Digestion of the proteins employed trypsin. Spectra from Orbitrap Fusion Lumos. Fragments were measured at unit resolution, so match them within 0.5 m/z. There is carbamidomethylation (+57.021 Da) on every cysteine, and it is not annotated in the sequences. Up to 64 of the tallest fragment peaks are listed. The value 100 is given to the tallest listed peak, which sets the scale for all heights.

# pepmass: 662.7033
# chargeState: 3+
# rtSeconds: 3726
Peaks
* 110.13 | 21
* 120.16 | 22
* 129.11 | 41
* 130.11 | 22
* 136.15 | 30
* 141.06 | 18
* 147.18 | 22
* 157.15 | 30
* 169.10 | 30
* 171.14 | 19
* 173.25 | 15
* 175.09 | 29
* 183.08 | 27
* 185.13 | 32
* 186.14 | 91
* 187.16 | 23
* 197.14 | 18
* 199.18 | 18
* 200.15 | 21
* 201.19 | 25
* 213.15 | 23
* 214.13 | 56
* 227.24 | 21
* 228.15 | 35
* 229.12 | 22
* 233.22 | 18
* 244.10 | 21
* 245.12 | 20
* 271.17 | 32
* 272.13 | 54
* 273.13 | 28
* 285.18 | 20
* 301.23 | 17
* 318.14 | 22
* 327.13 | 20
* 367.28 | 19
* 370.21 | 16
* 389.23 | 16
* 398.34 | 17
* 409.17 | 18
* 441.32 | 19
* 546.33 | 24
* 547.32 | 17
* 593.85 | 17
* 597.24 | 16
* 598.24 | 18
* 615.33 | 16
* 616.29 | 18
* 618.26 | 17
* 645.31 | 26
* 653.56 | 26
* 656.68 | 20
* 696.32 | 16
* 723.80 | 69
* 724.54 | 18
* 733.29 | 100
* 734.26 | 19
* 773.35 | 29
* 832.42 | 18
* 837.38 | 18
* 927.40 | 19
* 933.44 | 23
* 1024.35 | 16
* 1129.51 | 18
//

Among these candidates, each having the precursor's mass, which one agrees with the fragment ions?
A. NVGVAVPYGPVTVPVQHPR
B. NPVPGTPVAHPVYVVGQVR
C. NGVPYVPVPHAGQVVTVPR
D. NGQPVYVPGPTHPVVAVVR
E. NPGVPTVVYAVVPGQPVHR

A. Matched ions (b and y): 16 for A, 2 for B, 5 for C, 5 for D and 2 for E.

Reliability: secure, 99%
What each peak is: Imm-H = 110.13, Imm-Y = 136.15, y_1-H2O = 157.15, y_1 = 175.09, a_2 = 186.14, b_2-NH3 = 197.14, b_2 = 214.13, b_3 = 271.17, y_2 = 272.13, y_6 2+ = 367.28, b_4 = 370.21, y_3 = 409.17, b_5 = 441.32, y_11 2+ = 593.85, y_5-H2O or b_13-H2O 2+ = 618.26, p-H2O 3+ = 656.68, y_13 2+ = 723.80, y_6 = 733.29, y_6 M+1 = 734.26, y_14 2+ = 773.35, y_7 = 832.42, y_8 = 933.44, y_10 = 1129.51